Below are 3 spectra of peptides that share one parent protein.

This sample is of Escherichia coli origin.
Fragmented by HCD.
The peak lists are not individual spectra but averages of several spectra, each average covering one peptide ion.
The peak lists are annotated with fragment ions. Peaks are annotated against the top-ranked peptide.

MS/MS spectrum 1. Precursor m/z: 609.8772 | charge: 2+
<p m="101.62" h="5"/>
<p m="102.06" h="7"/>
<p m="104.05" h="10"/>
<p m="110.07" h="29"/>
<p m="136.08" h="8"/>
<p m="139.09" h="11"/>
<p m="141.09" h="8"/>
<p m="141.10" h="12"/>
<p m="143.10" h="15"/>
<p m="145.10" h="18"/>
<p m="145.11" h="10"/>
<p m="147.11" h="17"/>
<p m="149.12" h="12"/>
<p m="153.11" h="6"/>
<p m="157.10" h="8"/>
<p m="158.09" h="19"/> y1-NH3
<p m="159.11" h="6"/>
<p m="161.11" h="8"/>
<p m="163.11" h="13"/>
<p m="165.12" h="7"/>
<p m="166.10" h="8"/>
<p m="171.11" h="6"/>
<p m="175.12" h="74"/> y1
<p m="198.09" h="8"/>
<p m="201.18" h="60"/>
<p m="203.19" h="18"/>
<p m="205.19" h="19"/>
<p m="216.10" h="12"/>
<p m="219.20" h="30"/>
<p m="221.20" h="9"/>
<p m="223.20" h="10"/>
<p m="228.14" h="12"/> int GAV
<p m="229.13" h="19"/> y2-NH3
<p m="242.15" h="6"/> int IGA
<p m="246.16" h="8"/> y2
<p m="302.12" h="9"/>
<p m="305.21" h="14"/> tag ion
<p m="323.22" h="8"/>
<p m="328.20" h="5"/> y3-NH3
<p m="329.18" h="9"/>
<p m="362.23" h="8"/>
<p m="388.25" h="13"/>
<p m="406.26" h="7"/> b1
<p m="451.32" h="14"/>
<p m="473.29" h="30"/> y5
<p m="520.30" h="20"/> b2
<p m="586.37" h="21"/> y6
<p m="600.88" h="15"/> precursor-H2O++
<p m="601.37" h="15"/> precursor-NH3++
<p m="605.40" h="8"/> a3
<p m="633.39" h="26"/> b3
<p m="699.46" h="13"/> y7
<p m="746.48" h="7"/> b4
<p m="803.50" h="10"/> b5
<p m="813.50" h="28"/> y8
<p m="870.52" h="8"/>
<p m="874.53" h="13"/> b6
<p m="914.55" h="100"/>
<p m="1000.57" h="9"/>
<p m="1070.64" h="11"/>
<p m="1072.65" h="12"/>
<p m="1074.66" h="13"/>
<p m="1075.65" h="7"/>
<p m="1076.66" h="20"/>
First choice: [iTRAQ8plex]-TNLIGAVAR, very high

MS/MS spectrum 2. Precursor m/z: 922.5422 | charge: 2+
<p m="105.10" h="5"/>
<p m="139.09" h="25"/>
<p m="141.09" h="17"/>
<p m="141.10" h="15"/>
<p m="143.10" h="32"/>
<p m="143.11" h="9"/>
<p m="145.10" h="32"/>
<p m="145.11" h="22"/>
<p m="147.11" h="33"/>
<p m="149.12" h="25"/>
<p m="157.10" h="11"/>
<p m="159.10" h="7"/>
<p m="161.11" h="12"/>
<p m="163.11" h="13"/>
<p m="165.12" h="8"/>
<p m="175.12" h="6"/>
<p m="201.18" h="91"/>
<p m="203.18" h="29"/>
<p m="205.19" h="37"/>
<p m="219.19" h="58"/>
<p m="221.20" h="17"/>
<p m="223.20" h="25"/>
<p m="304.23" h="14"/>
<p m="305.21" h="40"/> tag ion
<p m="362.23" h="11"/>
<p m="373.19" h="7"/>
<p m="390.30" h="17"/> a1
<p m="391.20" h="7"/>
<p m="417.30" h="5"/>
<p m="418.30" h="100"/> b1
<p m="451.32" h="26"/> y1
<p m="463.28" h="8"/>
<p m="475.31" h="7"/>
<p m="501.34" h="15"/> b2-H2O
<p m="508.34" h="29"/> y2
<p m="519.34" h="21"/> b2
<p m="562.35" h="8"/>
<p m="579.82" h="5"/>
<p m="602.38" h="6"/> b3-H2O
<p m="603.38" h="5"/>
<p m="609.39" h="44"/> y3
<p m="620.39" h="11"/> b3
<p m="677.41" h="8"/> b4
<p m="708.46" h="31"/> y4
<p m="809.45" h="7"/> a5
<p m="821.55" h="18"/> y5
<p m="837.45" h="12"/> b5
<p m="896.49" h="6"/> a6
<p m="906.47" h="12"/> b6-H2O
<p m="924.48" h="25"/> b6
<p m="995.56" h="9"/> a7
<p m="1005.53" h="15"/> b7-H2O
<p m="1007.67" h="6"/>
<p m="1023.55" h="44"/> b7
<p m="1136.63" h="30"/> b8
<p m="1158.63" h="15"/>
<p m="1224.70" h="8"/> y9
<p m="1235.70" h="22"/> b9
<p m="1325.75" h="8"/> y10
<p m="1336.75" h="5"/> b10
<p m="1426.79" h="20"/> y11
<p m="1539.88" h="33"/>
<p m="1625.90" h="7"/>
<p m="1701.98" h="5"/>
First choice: [iTRAQ8plex]-LTTGC[Carbamidomethyl]SVIVTGK[iTRAQ8plex], very high

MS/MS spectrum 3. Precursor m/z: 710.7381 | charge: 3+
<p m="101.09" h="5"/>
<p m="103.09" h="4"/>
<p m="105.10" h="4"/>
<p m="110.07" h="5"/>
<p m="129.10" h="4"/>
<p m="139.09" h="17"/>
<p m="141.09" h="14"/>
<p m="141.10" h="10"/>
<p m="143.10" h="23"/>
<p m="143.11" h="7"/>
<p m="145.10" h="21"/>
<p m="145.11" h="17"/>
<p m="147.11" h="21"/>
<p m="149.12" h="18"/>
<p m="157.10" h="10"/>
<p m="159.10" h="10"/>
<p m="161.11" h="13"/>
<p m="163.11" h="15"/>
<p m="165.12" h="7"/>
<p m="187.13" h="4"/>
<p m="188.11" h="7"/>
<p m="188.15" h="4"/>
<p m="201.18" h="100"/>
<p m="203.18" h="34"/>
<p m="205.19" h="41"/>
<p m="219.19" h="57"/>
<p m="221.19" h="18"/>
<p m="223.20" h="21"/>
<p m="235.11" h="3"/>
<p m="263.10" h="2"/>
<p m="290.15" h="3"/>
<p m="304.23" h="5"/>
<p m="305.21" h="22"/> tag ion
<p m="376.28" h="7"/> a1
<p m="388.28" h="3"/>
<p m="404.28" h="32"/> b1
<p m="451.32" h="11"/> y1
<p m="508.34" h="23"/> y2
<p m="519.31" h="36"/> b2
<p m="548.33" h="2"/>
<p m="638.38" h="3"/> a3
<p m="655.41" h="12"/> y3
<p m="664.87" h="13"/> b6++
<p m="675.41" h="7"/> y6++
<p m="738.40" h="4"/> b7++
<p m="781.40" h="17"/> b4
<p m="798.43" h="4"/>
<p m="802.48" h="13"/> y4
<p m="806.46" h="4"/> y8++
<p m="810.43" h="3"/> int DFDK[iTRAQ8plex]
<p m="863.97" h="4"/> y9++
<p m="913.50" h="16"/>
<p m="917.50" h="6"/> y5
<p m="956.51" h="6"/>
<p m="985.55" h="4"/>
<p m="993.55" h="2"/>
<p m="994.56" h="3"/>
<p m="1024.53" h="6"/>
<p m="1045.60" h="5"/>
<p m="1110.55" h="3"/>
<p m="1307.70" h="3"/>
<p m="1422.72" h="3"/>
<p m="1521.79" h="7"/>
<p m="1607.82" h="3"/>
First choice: [iTRAQ8plex]-VDFDK[iTRAQ8plex]DFFGK[iTRAQ8plex], very high

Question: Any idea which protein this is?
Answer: Asparagine--tRNA ligase (asnS, P0A8M0).

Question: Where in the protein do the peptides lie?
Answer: LTTGCSVIVTGK (68-79), TNLIGAVAR (131-139), VDFDKDFFGK (195-204).

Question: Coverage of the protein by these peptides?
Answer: The peptides cover 31 of the 466 residues, i.e. 7%.